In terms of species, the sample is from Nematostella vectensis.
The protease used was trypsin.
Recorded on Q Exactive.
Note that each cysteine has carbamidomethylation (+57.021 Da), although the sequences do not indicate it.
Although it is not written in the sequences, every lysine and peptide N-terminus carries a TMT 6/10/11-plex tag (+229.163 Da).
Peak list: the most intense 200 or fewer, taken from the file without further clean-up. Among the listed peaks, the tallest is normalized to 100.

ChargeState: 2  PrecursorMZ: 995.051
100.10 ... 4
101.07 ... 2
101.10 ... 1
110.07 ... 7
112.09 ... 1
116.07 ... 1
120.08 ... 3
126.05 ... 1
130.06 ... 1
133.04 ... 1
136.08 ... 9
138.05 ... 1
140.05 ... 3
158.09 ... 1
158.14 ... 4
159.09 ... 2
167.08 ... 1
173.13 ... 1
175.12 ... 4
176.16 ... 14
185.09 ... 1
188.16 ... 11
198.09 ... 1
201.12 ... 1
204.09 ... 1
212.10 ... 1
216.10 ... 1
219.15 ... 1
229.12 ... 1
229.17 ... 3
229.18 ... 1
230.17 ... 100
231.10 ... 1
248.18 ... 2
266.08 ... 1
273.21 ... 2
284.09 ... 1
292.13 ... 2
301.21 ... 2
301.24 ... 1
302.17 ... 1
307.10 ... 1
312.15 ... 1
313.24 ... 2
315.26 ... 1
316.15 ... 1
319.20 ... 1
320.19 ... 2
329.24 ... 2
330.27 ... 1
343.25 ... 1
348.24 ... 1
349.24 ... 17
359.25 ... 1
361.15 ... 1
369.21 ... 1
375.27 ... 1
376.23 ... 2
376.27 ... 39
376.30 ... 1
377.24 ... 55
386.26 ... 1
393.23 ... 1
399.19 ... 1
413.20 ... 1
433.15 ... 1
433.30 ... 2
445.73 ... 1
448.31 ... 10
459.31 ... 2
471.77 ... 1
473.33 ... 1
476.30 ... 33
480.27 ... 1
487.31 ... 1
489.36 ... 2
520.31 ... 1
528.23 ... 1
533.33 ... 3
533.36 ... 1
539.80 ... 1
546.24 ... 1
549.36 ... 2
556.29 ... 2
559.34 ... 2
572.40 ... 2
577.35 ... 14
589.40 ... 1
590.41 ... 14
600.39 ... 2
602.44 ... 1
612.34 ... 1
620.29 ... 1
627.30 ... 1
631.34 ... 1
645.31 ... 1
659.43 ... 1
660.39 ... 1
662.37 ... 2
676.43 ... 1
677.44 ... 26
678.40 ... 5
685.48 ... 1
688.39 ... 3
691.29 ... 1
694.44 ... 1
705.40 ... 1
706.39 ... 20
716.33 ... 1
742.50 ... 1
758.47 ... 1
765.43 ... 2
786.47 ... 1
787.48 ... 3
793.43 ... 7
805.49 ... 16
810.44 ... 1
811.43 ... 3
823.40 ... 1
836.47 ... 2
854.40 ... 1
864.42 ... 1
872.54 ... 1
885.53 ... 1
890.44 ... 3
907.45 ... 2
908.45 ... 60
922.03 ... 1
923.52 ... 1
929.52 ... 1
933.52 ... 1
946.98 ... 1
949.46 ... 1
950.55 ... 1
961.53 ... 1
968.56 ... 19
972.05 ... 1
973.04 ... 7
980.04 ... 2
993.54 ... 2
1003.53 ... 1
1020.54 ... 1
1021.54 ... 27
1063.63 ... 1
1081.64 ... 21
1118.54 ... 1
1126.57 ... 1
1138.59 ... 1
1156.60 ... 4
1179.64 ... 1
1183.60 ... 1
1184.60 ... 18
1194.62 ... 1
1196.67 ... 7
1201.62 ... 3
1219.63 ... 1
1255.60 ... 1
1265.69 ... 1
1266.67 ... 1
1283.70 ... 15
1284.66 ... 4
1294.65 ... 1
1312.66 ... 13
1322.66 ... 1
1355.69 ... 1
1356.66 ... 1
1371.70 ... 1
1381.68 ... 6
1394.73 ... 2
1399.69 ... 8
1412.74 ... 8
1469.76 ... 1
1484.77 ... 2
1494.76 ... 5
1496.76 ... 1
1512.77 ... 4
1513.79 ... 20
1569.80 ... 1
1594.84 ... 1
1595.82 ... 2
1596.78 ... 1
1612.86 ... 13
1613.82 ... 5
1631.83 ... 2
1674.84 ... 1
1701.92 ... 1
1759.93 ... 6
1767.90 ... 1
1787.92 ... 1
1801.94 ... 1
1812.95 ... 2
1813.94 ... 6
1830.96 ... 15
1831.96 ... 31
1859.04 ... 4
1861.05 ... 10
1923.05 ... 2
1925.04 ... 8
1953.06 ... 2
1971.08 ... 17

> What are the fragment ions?
- 376.27: y1
- 590.41: y3
- 677.44: y4
- 805.49: y5
- 968.56: y6
- 1081.64: y7
- 1196.67: y8
- 1283.70: y9
- 1412.74: y10
- 1513.79: y11
- 1612.86: y12
- 377.24: b1
- 476.30: b2
- 577.35: b3
- 706.39: b4
- 793.43: b5
- 908.45: b6
- 1021.54: b7
- 1184.60: b8
- 1312.66: b9
- 1399.69: b10
- 1512.77: b11
- 1613.82: b12
- 359.25: y1-NH3
- 459.31: y2-H2O
- 572.40: y3-H2O
- 659.43: y4-H2O
- 787.48: y5-H2O
- 950.55: y6-H2O
- 1063.63: y7-H2O
- 1179.64: y8-NH3
- 1265.69: y9-H2O
- 1266.67: y9-NH3
- 1394.73: y10-H2O
- 1496.76: y11-NH3
- 1594.84: y12-H2O
- 559.34: b3-H2O
- 688.39: b4-H2O
- 890.44: b6-H2O
- 1003.53: b7-H2O
- 1294.65: b9-H2O
- 1381.68: b10-H2O
- 1494.76: b11-H2O
- 1595.82: b12-H2O
- 1596.78: b12-NH3
- 349.24: a1
- 448.31: a2
- 549.36: a3
- 678.40: a4
- 765.43: a5
- 993.54: a7
- 1156.60: a8
- 1284.66: a9
- 1371.70: a10
- 1484.77: a11
- 173.13: internal VT-CO
- 198.09: internal QS-H2O
- 201.12: internal VT
- 216.10: internal QS
- 229.12: internal DL
- 231.10: internal TE
- 292.13: internal YQ
- 302.17: internal SLT
- 316.15: internal SDL
- 433.15: internal TESD
- 101.07: immonium Q
- 120.08: immonium F
- 136.08: immonium Y
- 230.17: tag ion

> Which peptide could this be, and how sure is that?
FVTESDLYQSLTK
Confidence in the match: very strong

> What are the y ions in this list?
y1, y3, y4, y5, y6, y7, y8, y9, y10, y11 and y12.